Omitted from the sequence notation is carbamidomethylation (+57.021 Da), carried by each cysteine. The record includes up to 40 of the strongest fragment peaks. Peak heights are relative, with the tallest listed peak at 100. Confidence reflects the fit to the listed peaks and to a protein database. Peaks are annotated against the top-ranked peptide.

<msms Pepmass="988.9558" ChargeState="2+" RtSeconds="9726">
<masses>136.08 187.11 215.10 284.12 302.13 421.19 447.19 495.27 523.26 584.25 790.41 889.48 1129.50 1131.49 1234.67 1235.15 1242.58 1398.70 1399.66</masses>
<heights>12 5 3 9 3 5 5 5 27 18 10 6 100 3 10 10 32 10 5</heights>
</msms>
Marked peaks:
y3 +CNK	421.19
y4 +Y	584.25
y9	1129.50
y10 +I	1242.58
b2 +DV	215.10
b3 +S	302.13
b3-18	284.12
b4-18	447.19
a2	187.11
imm(Y)	136.08
Peptide call: DVSYNGVIPADYVYCNK (0.90)
Mods: only the fixed ones | Formula: C88H129N21O29S | Calculated monoisotopic mass: 1975.8986 Da | Precursor error: -0.8 ppm | Explained intensity: 69% | Bond coverage: 6 of 16 | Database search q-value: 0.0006 | Protein match: Uncharacterized protein (PP_5517, A0A140FW72) | Position in protein: 28-44 | Protein's organism: Pseudomonas putida | Residues whose order the peaks leave open: D1-V2, Y4-V7, P9-V13, C15-K17

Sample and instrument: Species sampled: Pseudomonas putida KT2440. Conditions of this sample: strain: PaW85 (KT2440 isogenic); material: whole cells; genotype: truA deletion; medium: M9 glucose + casamino acids; time: mid-log phase. The proteins underwent trypsin digestion. Mass spectrometer used: LTQ Orbitrap XL.